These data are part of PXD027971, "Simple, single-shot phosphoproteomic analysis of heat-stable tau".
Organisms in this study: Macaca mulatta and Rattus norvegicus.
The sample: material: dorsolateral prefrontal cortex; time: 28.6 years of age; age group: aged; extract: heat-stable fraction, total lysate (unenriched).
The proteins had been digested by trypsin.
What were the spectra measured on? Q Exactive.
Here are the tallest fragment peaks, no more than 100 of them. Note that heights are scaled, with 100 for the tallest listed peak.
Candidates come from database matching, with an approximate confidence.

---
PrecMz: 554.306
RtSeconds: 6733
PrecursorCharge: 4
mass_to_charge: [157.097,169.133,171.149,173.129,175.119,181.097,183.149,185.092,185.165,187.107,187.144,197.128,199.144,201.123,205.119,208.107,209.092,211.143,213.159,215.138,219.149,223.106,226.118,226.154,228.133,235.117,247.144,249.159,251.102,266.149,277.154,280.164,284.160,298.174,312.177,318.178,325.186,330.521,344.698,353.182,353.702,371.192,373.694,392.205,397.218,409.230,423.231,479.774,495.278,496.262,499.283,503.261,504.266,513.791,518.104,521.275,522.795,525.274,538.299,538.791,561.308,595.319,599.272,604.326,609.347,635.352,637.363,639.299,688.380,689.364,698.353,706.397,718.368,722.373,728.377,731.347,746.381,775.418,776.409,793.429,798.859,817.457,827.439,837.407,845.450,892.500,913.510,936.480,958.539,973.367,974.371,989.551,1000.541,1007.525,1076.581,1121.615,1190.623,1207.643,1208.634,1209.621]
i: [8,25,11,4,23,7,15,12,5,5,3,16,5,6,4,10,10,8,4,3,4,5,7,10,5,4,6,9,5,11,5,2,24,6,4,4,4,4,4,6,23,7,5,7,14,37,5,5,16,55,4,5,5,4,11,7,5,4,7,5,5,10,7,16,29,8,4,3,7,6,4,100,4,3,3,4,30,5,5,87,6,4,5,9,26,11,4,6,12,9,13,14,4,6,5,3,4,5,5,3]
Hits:
* QPPKSPQVLYSPVSPLSPHR (99%)
Modifications: none | Formula: C101H160N28O28 | Theoretical neutral mass: 2213.1957 Da | Matched intensity: 80% | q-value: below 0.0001 | Order taken from the database: Q1-P2, P3-S5, Q7-Y10
Peak labels: 157.097 internal-SP-CO; 169.133 internal-PV-CO; 173.129 internal-LS-CO; 175.119 y(1); 183.149 internal-PL-CO; 185.092 internal-SP; 185.165 internal-VL-CO; 187.107 internal-VS; 197.128 internal-PV; 201.123 internal-LS; 205.119 y(3)^2+; 208.107 b(2)-H2O; 209.092 b(2)-NH3; 211.143 internal-PL; 213.159 internal-VL; 223.106 internal-YS-CO; 226.118 b(2); 226.154 internal-PK; 228.133 internal-QV; 235.117 internal-PH; 249.159 internal-LY-CO; 251.102 internal-YS; 266.149 internal-SPV-H2O; 277.154 internal-LY; 284.160 internal-SPV; 298.174 y(8)^3+; 312.177 y(2); 318.178 b(6)^2+; 325.186 internal-PQV; 330.521 y(9)^3+; 344.698 y(6)-H2O^2+; 353.702 y(6)^2+; 371.192 internal-SPVS; 373.694 b(7)-NH3^2+; 392.205 y(3)-NH3; 397.218 y(7)^2+; 409.230 y(3); 423.231 b(8)-NH3^2+; 479.774 b(9)-NH3^2+; 495.278 y(9)^2+; 496.262 y(4); 521.275 b(5)-NH3; 538.299 b(5); 538.791 y(10)^2+; 604.326 b(11)-H2O^2+; 609.347 y(5); 635.352 b(6); 637.363 internal-PKSPQV; 688.380 y(6)-H2O; 689.364 y(6)-NH3; 706.397 y(6); 746.381 b(7)-NH3; 775.418 y(7)-H2O; 776.409 y(7)-NH3; 793.429 y(7); 845.450 b(8)-NH3; 892.500 y(8); 958.539 b(9)-NH3; 989.551 y(9); 1076.581 y(10); 1207.643 b(11)-H2O; 1208.634 b(11)-NH3